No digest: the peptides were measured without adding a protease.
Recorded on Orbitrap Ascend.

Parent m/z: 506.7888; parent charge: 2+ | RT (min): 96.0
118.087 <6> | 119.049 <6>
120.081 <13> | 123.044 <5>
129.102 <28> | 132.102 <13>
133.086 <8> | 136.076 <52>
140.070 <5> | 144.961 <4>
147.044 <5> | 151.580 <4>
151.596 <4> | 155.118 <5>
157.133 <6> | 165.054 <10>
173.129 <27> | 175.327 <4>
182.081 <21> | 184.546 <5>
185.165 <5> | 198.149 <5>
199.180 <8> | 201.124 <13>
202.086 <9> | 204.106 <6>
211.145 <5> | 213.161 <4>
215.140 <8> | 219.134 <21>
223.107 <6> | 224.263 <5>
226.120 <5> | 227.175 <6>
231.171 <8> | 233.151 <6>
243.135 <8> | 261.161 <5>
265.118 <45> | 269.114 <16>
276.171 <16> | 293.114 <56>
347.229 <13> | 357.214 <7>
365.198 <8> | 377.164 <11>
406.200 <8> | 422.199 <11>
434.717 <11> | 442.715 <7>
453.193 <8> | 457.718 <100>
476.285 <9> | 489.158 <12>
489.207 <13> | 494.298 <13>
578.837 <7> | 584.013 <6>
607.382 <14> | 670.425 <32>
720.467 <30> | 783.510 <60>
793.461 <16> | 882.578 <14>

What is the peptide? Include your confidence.
1) YEILFKSI (99%)

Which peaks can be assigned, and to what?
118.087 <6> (n/a) | 119.049 <6> (n/a)
120.081 <13> (imm(F)) | 123.044 <5> (n/a)
129.102 <28> (n/a) | 132.102 <13> (y1)
133.086 <8> (n/a) | 136.076 <52> (imm(Y))
140.070 <5> (n/a) | 144.961 <4> (n/a)
147.044 <5> (n/a) | 151.580 <4> (n/a)
151.596 <4> (n/a) | 155.118 <5> (n/a)
157.133 <6> (n/a) | 165.054 <10> (n/a)
173.129 <27> (n/a) | 175.327 <4> (n/a)
182.081 <21> (n/a) | 184.546 <5> (n/a)
185.165 <5> (n/a) | 198.149 <5> (n/a)
199.180 <8> (n/a) | 201.124 <13> (y2-H2O)
202.086 <9> (n/a) | 204.106 <6> (n/a)
211.145 <5> (n/a) | 213.161 <4> (n/a)
215.140 <8> (n/a) | 219.134 <21> (y2)
223.107 <6> (n/a) | 224.263 <5> (n/a)
226.120 <5> (n/a) | 227.175 <6> (n/a)
231.171 <8> (n/a) | 233.151 <6> (n/a)
243.135 <8> (n/a) | 261.161 <5> (n/a)
265.118 <45> (a2) | 269.114 <16> (n/a)
276.171 <16> (n/a) | 293.114 <56> (b2)
347.229 <13> (y3) | 357.214 <7> (n/a)
365.198 <8> (n/a) | 377.164 <11> (n/a)
406.200 <8> (b3) | 422.199 <11> (n/a)
434.717 <11> (n/a) | 442.715 <7> (n/a)
453.193 <8> (n/a) | 457.718 <100> (n/a)
476.285 <9> (y4-H2O) | 489.158 <12> (n/a)
489.207 <13> (n/a) | 494.298 <13> (y4)
578.837 <7> (n/a) | 584.013 <6> (n/a)
607.382 <14> (y5) | 670.425 <32> (n/a)
720.467 <30> (y6) | 783.510 <60> (n/a)
793.461 <16> (n/a) | 882.578 <14> (n/a)

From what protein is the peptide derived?
Gamma-glutamyl hydrolase (GGH, Q92820), residues 83 to 90.

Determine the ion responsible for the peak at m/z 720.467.
The peak at m/z 720.467 comes from y6, that is, the last 6 residues (ILFKSI), charge 1+.

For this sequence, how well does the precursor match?
Calculated m/z 506.7893 implies an error of -1.0 ppm.

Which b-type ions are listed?
b2 and b3.